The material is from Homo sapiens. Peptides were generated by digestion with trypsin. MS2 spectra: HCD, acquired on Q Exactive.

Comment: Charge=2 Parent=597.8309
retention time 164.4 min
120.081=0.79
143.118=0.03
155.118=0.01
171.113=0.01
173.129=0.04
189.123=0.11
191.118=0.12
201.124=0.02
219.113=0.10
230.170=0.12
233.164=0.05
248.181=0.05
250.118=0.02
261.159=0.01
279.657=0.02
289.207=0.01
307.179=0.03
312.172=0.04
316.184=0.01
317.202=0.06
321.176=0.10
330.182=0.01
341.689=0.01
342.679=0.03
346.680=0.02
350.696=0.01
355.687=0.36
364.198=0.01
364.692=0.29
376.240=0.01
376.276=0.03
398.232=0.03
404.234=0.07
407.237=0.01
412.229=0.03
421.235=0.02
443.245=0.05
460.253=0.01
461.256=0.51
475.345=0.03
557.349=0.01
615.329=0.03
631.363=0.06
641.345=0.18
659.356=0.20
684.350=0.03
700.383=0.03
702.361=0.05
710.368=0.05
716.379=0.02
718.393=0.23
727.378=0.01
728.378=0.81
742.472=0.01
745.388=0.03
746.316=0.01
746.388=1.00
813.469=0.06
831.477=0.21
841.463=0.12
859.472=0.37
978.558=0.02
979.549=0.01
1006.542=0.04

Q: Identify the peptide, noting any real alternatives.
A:
* [+229.1629]-SSGPTSLFAV, 99%

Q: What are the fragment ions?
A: 120.081 immonium F, 171.113 y2-H2O, 173.129 int. SL-CO, 189.123 y2, 191.118 int. FA-CO, 201.124 int. SL, 219.113 int. FA, 230.170 tag ion, 233.164 int. LF-CO, 261.159 int. LF, 289.207 a1, 317.202 b1, 376.240 a2, 404.234 b2, 443.245 b3-H2O, 461.256 b3, 631.363 a5, 641.345 b5-H2O, 659.356 b5, 718.393 a6, 728.378 b6-H2O, 746.388 b6, 831.477 a7, 841.463 b7-H2O, 859.472 b7, 1006.542 b8